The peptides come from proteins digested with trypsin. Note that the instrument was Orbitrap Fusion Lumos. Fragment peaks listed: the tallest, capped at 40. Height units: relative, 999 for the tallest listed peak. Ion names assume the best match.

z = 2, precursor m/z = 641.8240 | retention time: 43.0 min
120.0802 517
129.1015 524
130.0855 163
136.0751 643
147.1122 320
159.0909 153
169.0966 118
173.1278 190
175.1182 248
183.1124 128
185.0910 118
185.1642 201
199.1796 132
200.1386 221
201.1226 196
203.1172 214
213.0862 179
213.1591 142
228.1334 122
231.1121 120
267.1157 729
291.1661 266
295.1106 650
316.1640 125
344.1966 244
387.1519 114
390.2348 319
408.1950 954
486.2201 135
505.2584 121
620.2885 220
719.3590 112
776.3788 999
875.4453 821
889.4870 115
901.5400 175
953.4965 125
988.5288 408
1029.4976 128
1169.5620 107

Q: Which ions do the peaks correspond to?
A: y1 = 147.11 | y3 = 291.17 | y4 = 390.23 | y5 = 505.26 | y6 = 620.29 | y7 = 719.36 | y8 = 776.38 | y9 = 875.45 | y10 = 988.53 | b2 = 295.11 | b3 = 408.20 | y1-H2O = 129.10 | y1-NH3 = 130.09 | b2-CH4SO = 231.11 | b3-CH4SO = 344.20 | a2 = 267.12 | internal-LV-CO = 185.16 | internal-LV = 213.16 | internal-GVDN[Deamidated] = 387.15 | imm F = 120.08

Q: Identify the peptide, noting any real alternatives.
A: {"M[Oxidation]FLVGVDN[Deamidated]VGSK": "near certain"}

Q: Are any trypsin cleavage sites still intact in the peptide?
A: There are none.

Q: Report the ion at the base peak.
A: The signal at m/z 776.3788 is annotated y8: the last 8 residues (GVDNVGSK), charge 1+.

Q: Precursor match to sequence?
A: Error in ppm: +4.6 (calculated m/z 641.8210).

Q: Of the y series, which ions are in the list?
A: y1, y3, y4, y5, y6, y7, y8, y9 and y10.